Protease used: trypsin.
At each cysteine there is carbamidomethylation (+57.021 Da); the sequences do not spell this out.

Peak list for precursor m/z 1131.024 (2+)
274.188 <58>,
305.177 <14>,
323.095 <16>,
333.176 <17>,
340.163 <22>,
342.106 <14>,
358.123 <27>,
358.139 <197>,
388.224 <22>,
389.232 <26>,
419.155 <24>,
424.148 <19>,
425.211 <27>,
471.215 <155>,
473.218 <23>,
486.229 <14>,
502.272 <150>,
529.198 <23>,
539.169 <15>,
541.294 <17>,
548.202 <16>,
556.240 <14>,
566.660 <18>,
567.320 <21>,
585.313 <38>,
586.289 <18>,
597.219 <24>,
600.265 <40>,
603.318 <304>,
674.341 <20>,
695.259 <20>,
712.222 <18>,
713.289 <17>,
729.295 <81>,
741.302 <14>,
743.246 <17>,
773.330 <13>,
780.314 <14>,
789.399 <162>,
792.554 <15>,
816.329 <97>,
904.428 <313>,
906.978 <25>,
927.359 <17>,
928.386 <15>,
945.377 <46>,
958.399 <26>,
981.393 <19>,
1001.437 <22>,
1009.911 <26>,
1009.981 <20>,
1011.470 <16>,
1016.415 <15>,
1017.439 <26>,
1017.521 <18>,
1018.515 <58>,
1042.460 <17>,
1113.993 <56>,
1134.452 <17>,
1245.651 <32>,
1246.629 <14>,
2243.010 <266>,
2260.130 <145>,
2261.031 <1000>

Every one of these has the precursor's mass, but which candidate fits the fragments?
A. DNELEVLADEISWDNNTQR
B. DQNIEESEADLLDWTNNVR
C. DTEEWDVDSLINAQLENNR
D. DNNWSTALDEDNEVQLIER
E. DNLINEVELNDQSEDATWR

Option B: DQNIEESEADLLDWTNNVR. For the b and y ions, the match counts are 0 for A, 15 for B, 0 for C, 1 for D and 0 for E.

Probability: 0.99
Ions assigned: prec+ at 2261.031 | y7+ at 904.428 | y5+ at 603.318 | b3+ at 358.139 | y6+ at 789.399 | b4+ at 471.215 | y4+ at 502.272 | b7+ at 816.329 | b6+ at 729.295 | y2+ at 274.188 | b8+ at 945.377 | b5+ at 600.265 | y5-H2O+ at 585.313 | y10+ at 1245.651 | y3+ at 388.224 | y8+ at 1017.521 | y5-NH3+ at 586.289 | b8-H2O+ at 927.359 | b9+ at 1016.415